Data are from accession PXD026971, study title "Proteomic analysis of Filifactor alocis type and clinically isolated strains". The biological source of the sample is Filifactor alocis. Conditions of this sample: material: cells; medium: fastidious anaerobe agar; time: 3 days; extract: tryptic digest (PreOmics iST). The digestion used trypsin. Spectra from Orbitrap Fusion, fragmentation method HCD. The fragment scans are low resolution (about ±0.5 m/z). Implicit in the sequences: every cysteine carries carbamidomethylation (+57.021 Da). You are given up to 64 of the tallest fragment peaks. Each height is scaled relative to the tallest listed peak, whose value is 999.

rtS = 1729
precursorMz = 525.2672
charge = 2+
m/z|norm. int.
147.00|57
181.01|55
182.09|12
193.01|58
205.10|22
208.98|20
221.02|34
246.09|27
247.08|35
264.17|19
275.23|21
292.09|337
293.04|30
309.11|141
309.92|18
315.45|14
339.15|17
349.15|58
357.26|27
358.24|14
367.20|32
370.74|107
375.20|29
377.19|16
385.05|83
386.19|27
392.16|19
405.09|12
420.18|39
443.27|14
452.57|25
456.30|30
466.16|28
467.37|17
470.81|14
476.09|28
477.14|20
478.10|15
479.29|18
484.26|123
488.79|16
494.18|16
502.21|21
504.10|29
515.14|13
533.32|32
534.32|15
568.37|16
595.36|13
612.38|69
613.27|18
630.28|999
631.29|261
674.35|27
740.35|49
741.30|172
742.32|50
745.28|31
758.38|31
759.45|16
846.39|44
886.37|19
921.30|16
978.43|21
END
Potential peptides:
1. AGYQPGTEVK: 0.99
Modifications: none
Elemental formula: C46H72N12O16
Calculated mass: 1048.5189 Da
Precursor mass error: +0.9 ppm
Share of listed intensity explained: 63%
Bonds covered: 7 of 9
From protein: Enolase (eno, D6GSK6)
Neutral mass: 1048.520 Da
Marked peaks: y1 +K (147.00), y2 +V (246.09), y3 +E (375.20), y5 +GT (533.32), y6 +P (630.28), y7 +Q (758.38), y9 +GY (978.43), b3 +AGY (292.09), b4 +Q (420.18), y3-H2O (357.26), y6-H2O (612.38), y7-H2O (740.35), y7-NH3 (741.30), y7-H2O++ (370.74), y5 iso1 (534.32), y6 iso1 (631.29), y7-NH3 iso1 (742.32), y7 iso1 (759.45)